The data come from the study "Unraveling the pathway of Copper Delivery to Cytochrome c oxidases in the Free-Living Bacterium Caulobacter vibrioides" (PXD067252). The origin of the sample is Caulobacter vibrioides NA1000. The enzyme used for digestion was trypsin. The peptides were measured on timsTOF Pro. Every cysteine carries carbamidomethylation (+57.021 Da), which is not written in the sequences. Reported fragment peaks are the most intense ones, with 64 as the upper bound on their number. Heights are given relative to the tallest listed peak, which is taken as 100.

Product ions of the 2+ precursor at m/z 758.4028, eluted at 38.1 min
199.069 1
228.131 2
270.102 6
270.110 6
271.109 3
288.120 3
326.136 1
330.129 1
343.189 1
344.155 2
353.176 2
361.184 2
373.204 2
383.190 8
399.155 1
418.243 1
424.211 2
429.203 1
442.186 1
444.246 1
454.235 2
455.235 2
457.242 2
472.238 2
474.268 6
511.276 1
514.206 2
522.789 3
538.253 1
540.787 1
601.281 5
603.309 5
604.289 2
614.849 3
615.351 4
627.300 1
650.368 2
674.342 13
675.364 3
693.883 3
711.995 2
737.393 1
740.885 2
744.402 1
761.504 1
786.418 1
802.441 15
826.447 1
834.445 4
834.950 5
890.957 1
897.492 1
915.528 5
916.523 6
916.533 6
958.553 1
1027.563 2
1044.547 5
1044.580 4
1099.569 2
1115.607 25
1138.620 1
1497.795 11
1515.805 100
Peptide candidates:
1. ESALAELKAELGER 99%
Elemental formula: C64H110N18O24
Calculated monoisotopic mass: 1514.7940 Da
Explained intensity: 72%
Protein's organism: Caulobacter vibrioides
Fragment ions: 361.184 y3 +GER, 474.268 y4 +L, 603.309 y5 +E, 674.342 y6 +A, 802.441 y7 +K, 915.528 y8 +L, 1044.580 y9 +E, 522.789 y9++, 1115.607 y10 +A, 614.849 y11++ +L, 650.368 y12++ +A, 693.883 y13++ +S, 288.120 b3 +ESA, 472.238 b5 +LA, 601.281 b6 +E, 344.155 y3-NH3, 457.242 y4-NH3, 199.069 b2-H2O, 270.110 b3-H2O, 383.190 b4-H2O, 454.235 b5-H2O, 444.246 a5, 1515.805 precursor, 615.351 y11++ isotope, 916.533 y8 isotope